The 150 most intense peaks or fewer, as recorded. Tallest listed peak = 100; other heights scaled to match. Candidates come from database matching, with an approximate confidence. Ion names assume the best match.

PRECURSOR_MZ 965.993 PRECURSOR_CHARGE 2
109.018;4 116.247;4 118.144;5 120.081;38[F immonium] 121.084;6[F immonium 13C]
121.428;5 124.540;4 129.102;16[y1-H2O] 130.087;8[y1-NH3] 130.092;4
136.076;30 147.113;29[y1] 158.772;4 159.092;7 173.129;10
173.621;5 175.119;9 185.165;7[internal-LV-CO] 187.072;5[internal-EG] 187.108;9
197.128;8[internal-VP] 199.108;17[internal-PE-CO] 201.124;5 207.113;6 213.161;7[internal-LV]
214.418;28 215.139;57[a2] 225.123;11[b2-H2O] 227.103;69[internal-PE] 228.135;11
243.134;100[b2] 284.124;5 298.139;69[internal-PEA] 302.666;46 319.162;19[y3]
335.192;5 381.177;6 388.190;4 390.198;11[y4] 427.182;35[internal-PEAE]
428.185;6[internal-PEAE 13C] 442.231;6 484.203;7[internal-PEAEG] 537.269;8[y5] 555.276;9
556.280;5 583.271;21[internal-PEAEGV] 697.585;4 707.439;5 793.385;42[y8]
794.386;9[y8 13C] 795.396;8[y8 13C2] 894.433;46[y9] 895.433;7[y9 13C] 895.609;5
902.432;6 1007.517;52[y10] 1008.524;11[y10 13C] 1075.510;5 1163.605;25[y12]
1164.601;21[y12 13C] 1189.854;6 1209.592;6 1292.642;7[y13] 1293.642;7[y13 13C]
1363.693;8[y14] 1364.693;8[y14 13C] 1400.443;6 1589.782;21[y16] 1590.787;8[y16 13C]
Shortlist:
1) ELVPEAEGVLTGAQFAGDK: 99%
Mods: none | Formula: C85H135N21O30 | Monoisotopic mass: 1929.9684 Da | Matched intensity: 75% | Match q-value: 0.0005 | Precursor neutral mass: 1929.971 Da

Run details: The sample: organism: mouse gut metagenome; material: faeces. Proteins were proteolysed with trypsin. The mass spectrometer used was Q Exactive HF, with HCD as the fragmentation method.